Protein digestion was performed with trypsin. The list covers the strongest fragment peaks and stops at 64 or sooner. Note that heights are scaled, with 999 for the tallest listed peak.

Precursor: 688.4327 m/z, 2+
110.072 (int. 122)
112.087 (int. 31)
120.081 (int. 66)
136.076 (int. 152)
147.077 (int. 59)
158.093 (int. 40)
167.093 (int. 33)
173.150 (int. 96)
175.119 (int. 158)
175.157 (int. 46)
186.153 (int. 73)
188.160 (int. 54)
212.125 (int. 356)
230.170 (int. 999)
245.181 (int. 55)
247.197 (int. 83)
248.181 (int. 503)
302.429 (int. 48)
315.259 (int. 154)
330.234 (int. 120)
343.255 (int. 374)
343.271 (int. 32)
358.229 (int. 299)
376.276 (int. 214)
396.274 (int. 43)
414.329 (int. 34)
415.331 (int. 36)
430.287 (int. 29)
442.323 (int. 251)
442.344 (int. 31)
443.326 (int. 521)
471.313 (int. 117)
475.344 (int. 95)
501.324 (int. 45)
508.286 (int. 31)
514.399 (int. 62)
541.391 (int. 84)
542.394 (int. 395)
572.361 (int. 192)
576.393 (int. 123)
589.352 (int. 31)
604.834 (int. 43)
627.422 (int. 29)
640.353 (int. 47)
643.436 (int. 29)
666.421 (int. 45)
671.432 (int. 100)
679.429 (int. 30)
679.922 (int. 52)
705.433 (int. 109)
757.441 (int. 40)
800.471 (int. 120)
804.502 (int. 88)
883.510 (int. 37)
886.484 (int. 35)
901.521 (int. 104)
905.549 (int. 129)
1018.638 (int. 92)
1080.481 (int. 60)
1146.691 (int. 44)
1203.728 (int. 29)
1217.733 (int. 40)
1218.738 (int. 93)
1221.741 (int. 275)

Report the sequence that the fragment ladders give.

The precursor is at m/z 688.4327, its charge is 2+, and its neutral mass is 1374.851 Da.

We read the y series from the C-terminus, starting from water plus a proton (19.018):
y1 376.276: +357.258 = K(+229.16)
y2 475.344: +99.068 = V
y3 576.393: +101.049 = T
y4 705.433: +129.040 = E
y5 804.502: +99.069 = V
y6 905.549: +101.047 = T
y7 1018.638: +113.089 = L/I
Whole peptide (MH+) minus the last y ion: 357.22 = Q with the terminal +229.16

b series, reading in from the N-terminus, initial value a proton (1.007):
b1 358.229: +357.222 = Q with the terminal +229.16
b2 471.313: +113.084 = L/I
b3 572.361: +101.048 = T
b4 671.432: +99.071 = V
b5 800.471: +129.039 = E
b6 901.521: +101.050 = T
From the last b ion up to MH+ less water: 456.33 = maybe K(+229.16) + V; order not shown

This spectrum was matched to [TMT6plex]-QLTVETVK[TMT6plex], which has a computed mass of 1374.849 Da. The masses do not tell L from I, so that choice is not read from the ladders.

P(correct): 99%
Peak annotations:
- y1, 376.276
- y2, 475.344
- y3, 576.393
- y4, 705.433
- y5, 804.502
- y6, 905.549
- y7, 1018.638
- b1, 358.229
- b2, 471.313
- b3, 572.361
- b4, 671.432
- b5, 800.471
- b6, 901.521
- b6-H2O, 883.510
- a1, 330.234
- a4, 643.436
- p-H2O^2+, 679.429
- p-NH3^2+, 679.922
- cleaved tag, 230.170
Further peaks fit a co-eluting peptide: [TMT6plex]-SLAAGQEVSGDTSTLEDR/3 at m/z 689.01, with y1 175.119, b2 430.287, b3 501.324, b6 757.441, b7 886.484, y10 1080.481